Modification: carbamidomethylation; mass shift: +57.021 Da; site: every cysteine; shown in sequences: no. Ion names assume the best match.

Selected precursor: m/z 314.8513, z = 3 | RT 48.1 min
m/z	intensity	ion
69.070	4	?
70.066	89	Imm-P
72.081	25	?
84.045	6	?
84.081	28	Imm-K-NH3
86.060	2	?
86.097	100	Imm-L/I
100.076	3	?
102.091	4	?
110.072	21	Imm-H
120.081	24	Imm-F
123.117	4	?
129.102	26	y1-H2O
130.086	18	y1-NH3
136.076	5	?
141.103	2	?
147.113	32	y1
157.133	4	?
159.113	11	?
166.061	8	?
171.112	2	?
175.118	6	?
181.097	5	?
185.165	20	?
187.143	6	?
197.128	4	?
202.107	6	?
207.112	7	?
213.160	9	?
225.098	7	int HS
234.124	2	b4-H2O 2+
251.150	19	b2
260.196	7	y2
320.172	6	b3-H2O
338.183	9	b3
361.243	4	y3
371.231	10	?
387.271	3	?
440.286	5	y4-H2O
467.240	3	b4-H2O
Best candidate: IHSFPTLK, almost certain
Precursor mass error: -1.5 ppm
Share of listed intensity explained: 72%
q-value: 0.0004
Measured neutral mass: 941.532 Da
Residues whose order the peaks leave open: I1-H2, F4-P5

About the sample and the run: Sample organism: Taeniopygia guttata. Recorded for this sample: run type: fraction series; extract: RIPA buffer protein extract, SDS-PAGE in-gel tryptic digest. The proteins had been digested by trypsin. For these measurements the instrument was Q Exactive and fragmentation was done by HCD.